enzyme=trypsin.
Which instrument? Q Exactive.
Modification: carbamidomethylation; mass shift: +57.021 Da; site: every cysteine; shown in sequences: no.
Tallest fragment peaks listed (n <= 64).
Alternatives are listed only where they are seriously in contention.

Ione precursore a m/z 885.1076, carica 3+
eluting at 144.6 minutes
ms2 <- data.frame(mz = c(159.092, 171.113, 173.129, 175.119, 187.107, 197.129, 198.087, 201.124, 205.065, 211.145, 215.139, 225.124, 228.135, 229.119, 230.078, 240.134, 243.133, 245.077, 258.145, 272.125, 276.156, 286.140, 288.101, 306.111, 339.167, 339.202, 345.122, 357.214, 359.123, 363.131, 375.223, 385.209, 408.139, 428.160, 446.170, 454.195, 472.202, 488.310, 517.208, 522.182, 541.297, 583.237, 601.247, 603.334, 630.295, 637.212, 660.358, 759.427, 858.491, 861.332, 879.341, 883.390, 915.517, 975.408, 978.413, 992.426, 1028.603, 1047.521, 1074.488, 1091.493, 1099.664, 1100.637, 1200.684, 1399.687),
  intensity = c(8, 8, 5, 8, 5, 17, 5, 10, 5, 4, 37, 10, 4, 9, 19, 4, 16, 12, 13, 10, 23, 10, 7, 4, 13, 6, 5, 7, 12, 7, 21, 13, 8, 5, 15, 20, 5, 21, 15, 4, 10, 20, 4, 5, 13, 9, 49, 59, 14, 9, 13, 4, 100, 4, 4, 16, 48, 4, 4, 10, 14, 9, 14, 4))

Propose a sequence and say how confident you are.
EINDEYDLVGTGM(ox)TALGVVGDLVEK
Confidence: 90%
Other candidates: none close

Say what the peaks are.
171.113 = int(LG) | 201.124 = int(DL-CO) | 205.065 = int(GM(ox)) | 215.139 = a2 | 225.124 = b2-H2O | 228.135 = int(IN) | 229.119 = int(DL) | 230.078 = int(ND) | 243.133 = b2 | 245.077 = int(DE) | 258.145 = y2-H2O | 272.125 = int(VGD) | 276.156 = y2 | 286.140 = int(GDL) | 288.101 = int(TGM(ox)-H2O) | 306.111 = int(TGM(ox)) | 339.167 = b3-H2O | 357.214 = y3-H2O | 359.123 = int(NDE) | 363.131 = int(GTGM(ox)) | 375.223 = y3 | 385.209 = int(DLVG) | 408.139 = int(DEY) | 454.195 = b4-H2O | 472.202 = b4 | 488.310 = y4 | 522.182 = int(NDEY) | 583.237 = b5-H2O | 601.247 = b5 | 603.334 = y5 | 660.358 = y6 | 759.427 = y7 | 858.491 = y8 | 861.332 = b7-H2O | 879.341 = b7 | 915.517 = y9 | 975.408 = b8-NH3 | 992.426 = b8 | 1028.603 = y10 | 1091.493 = b9 | 1200.684 = y12

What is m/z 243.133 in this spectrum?
m/z 243.133 = b2; the first 2 residues (EI), charge 1+.